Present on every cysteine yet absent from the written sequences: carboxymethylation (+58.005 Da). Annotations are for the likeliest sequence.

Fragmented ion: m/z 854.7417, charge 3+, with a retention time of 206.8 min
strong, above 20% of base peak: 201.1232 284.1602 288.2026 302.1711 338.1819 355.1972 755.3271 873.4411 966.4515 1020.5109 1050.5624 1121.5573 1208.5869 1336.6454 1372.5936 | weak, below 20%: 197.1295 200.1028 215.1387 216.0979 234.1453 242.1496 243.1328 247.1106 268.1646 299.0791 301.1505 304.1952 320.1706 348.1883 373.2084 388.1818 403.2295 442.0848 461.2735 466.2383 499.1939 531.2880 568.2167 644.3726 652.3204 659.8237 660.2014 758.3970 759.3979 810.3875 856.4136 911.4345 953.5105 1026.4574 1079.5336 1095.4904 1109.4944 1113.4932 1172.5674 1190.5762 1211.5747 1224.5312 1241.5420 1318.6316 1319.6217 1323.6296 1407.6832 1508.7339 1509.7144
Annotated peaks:
m/z 466.2383: y3
m/z 652.3204: y4
m/z 810.3875: y6
m/z 911.4345: y7
m/z 1026.4574: y8
m/z 1113.4932: y9
m/z 1241.5420: y10
m/z 215.1387: b2
m/z 966.4515: b8
m/z 1079.5336: b9
m/z 1208.5869: b10
m/z 1095.4904: y9-18
m/z 1224.5312: y10-17
m/z 197.1295: b2-18
m/z 1190.5762: b10-18
Putative peptide: TIHQEDELIEIQSDTGTWYQR
Conf.: secure, 98%
Close rivals: nothing close
Chemical formula: C111H168N30O40; Explained intensity: 25%; Cleavages seen: 11 of 20; Observed mass: 2561.203 Da; Residues the ladder does not order: T1-I2, H3-L8, G16-T17, Y19-R21

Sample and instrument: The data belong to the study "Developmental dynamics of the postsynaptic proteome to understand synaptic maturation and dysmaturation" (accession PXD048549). The study covers Callithrix jacchus and Mus musculus. Sample details: health: normal; time: adult; extract: postsynaptic density fraction. Protease used: trypsin. Instrument: Q Exactive HF-X, HCD.